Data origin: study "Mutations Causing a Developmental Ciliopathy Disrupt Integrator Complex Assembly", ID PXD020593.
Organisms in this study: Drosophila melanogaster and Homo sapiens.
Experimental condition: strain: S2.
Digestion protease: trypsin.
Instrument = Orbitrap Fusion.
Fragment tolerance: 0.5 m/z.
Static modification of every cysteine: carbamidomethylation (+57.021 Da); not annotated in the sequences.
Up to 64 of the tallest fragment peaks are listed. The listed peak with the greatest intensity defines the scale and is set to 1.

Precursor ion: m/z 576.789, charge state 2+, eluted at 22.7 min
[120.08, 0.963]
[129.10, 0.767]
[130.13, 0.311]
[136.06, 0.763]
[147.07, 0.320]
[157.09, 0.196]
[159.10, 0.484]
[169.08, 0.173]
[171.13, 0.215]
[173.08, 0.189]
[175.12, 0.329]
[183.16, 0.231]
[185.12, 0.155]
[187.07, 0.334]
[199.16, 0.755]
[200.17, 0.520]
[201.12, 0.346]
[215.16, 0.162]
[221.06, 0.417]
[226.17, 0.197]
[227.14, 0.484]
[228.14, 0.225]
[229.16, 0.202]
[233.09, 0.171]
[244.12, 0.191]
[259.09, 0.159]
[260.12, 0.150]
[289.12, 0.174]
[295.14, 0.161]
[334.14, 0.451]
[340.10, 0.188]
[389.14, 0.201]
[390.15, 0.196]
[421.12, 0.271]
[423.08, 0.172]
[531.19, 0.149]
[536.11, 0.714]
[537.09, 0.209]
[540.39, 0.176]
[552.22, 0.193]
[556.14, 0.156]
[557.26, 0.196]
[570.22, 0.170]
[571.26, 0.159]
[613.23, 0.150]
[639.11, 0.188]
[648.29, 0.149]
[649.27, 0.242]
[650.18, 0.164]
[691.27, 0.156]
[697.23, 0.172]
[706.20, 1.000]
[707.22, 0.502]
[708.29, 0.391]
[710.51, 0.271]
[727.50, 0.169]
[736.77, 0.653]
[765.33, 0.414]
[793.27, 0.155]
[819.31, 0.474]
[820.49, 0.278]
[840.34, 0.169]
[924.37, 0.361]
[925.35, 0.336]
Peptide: YGLIGLN(deam)GCGK [98%]
Modified residues: deamidation on N7; Formula: C50H81N13O16S; Matched intensity: 29%; Backbone bonds with an ion: 7 of 10; Observed mass: 1151.563 Da
Ions assigned: 129.10 y1-H2O, 147.07 y1, 221.06 b2, 334.14 b3, 421.12 y4, 536.11 y5, 537.09 y5 isotope, 649.27 y6, 706.20 y7, 707.22 y7 isotope, 819.31 y8, 820.49 y8 isotope